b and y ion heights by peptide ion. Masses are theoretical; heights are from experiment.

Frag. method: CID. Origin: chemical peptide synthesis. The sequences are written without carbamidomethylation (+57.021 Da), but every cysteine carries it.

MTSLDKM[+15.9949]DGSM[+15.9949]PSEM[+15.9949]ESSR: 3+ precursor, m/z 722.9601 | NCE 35
BEGIN PEAKS
m=233.095 h=34 b2
m=239.616 h=2 y4^2
m=262.151 h=10 y2
m=313.134 h=5 y5^2
m=320.127 h=6 b3
m=338.670 h=1 b6^2
m=349.183 h=33 y3
m=377.655 h=3 y6^2
m=412.188 h=1 b7^2
m=421.171 h=2 y7^2
m=433.212 h=14 b4
m=469.698 h=747 y8^2
m=469.702 h=747 b8^2
m=478.226 h=37 y4
m=498.212 h=6 b9^2
m=541.728 h=40 b10^2
m=543.216 h=171 y9^2
m=548.238 h=40 b5
m=586.732 h=33 y10^2
m=615.242 h=377 y11^2
m=615.246 h=377 b11^2
m=625.261 h=89 y5
m=663.772 h=32 b12^2
m=676.333 h=26 b6
m=707.288 h=73 b13^2
m=746.273 h=33 y13^2
m=754.304 h=97 y6
m=771.810 h=46 b14^2
m=810.321 h=68 y14^2
m=823.369 h=32 b7
m=841.336 h=70 y7
m=845.327 h=25 b15^2
m=867.834 h=229 y15^2
m=938.388 h=1000 y8
m=938.396 h=1000 b8
m=953.365 h=19 b17^2
m=967.892 h=681 y17^2
m=995.417 h=31 b9
m=1018.416 h=176 y18^2
m=1082.449 h=68 b10
m=1085.424 h=21 y9
m=1172.456 h=4 y10
m=1229.477 h=180 y11
m=1229.485 h=180 b11
m=1344.504 h=1 y12
m=1413.569 h=1 b13
m=1542.612 h=1 b14
END PEAKS

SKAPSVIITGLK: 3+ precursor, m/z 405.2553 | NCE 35
BEGIN PEAKS
m=144.089 h=1 b3^2
m=147.113 h=31 y1
m=159.113 h=20 y3^2
m=192.616 h=2 b4^2
m=209.637 h=9 y4^2
m=216.134 h=43 b2
m=236.132 h=12 b5^2
m=260.197 h=20 y2
m=266.179 h=230 y5^2
m=285.666 h=216 b6^2
m=287.171 h=18 b3
m=317.218 h=272 y3
m=322.721 h=765 y6^2
m=342.208 h=949 b7^2
m=372.255 h=67 y7^2
m=398.750 h=326 b8^2
m=418.266 h=443 y4
m=449.274 h=438 b9^2
m=464.297 h=14 y9^2
m=471.256 h=138 b5
m=477.785 h=42 b10^2
m=499.816 h=63 y10^2
m=531.350 h=1000 y5
m=534.327 h=106 b11^2
m=563.863 h=14 y11^2
m=570.325 h=819 b6
m=644.434 h=433 y6
m=683.409 h=214 b7
m=743.503 h=10 y7
m=796.493 h=12 b8
m=830.535 h=1 y8
m=954.562 h=2 b10
END PEAKS

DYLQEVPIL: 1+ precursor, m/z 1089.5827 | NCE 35
BEGIN PEAKS
m=342.239 h=11 y3
m=392.182 h=12 b3
m=441.307 h=17 y4
m=520.240 h=17 b4
m=570.350 h=4 y5
m=649.283 h=109 b5
m=698.408 h=5 y6
m=748.351 h=1000 b6
m=811.492 h=6 y7
m=845.404 h=15 b7
m=958.488 h=118 b8
m=974.556 h=1 y8
END PEAKS

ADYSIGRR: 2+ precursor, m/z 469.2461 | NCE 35
BEGIN PEAKS
m=175.119 h=25 y1
m=187.071 h=3 b2
m=251.166 h=16 y4^2
m=294.682 h=15 y5^2
m=331.220 h=2 y2
m=350.135 h=5 b3
m=376.214 h=1000 y6^2
m=382.190 h=1 b7^2
m=388.242 h=16 y3
m=433.728 h=13 y7^2
m=437.167 h=9 b4
m=501.326 h=8 y4
m=550.251 h=2 b5
m=588.358 h=8 y5
m=607.272 h=1 b6
m=751.421 h=1 y6
m=763.373 h=29 b7
m=866.448 h=1 y7
END PEAKS

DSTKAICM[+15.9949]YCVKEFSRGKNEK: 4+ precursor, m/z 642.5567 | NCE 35
BEGIN PEAKS
m=192.443 h=1 y5^3
m=203.066 h=30 b2
m=244.477 h=60 y6^3
m=252.127 h=19 b5^2
m=273.487 h=7 y7^3
m=276.155 h=65 y2
m=288.161 h=19 y5^2
m=304.114 h=23 b3
m=322.510 h=14 y8^3
m=365.524 h=20 y9^3
m=366.212 h=31 y6^2
m=388.684 h=71 b7^2
m=390.198 h=67 y3
m=408.223 h=57 y10^3
m=432.209 h=83 b4
m=441.246 h=57 y11^3
m=462.202 h=70 b8^2
m=483.262 h=305 y8^2
m=494.589 h=73 y12^3
m=503.246 h=173 b5
m=518.293 h=73 y4
m=534.904 h=78 b13^3
m=547.783 h=218 y9^2
m=548.944 h=226 y13^3
m=575.315 h=189 y5
m=583.926 h=98 b14^3
m=597.955 h=826 y14^3
m=611.831 h=686 y10^2
m=616.330 h=602 b6
m=623.749 h=190 b10^2
m=651.299 h=475 y15^3
m=661.365 h=624 y11^2
m=673.283 h=77 b11^2
m=683.978 h=234 b17^3
m=688.994 h=784 y16^3
m=712.673 h=623 y17^3
m=726.676 h=209 b18^3
m=731.416 h=102 y6
m=737.330 h=134 b12^2
m=741.380 h=975 y12^2
m=755.371 h=711 y18^3
m=764.690 h=236 b19^3
m=776.361 h=260 b7
m=789.054 h=499 y19^3
m=801.852 h=510 b13^2
m=807.705 h=1000 b20^3
m=818.448 h=116 y7
m=822.912 h=360 y13^2
m=875.386 h=33 b14^2
m=896.429 h=266 y14^2
m=923.396 h=137 b8
m=965.516 h=49 y8
m=976.445 h=267 y15^2
m=1025.463 h=41 b17^2
m=1032.987 h=41 y16^2
m=1068.505 h=100 y17^2
m=1086.459 h=50 b9
m=1089.511 h=28 b18^2
m=1094.559 h=59 y9
m=1132.553 h=6 y18^2
m=1146.532 h=3 b19^2
m=1222.654 h=15 y10
m=1226.593 h=1 y20^2
m=1246.490 h=18 b10
m=1321.722 h=4 y11
m=1345.558 h=21 b11
m=1473.653 h=6 b12
END PEAKS

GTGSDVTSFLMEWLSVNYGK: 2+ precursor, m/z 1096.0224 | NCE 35
BEGIN PEAKS
m=367.198 h=188 y3
m=418.157 h=63 b5
m=481.241 h=500 y4
m=517.225 h=55 b6
m=580.309 h=235 y5
m=618.273 h=71 b7
m=667.341 h=1000 y6
m=670.339 h=30 y11^2
m=705.305 h=64 b8
m=743.874 h=45 y12^2
m=780.425 h=376 y7
m=787.390 h=8 y13^2
m=852.373 h=93 b9
m=887.448 h=30 y15^2
m=944.961 h=70 y16^2
m=965.457 h=160 b10
m=966.504 h=773 y8
m=1016.988 h=72 y18^2
m=1225.541 h=311 b12
m=1226.587 h=729 y10
m=1339.672 h=666 y11
m=1411.620 h=197 b13
m=1486.740 h=275 y12
m=1524.704 h=493 b14
m=1573.772 h=333 y13
m=1611.736 h=127 b15
m=1674.820 h=638 y14
m=1710.804 h=164 b16
m=1773.888 h=59 y15
m=1824.847 h=41 b17
m=1975.947 h=17 y17
m=1987.911 h=81 b18
END PEAKS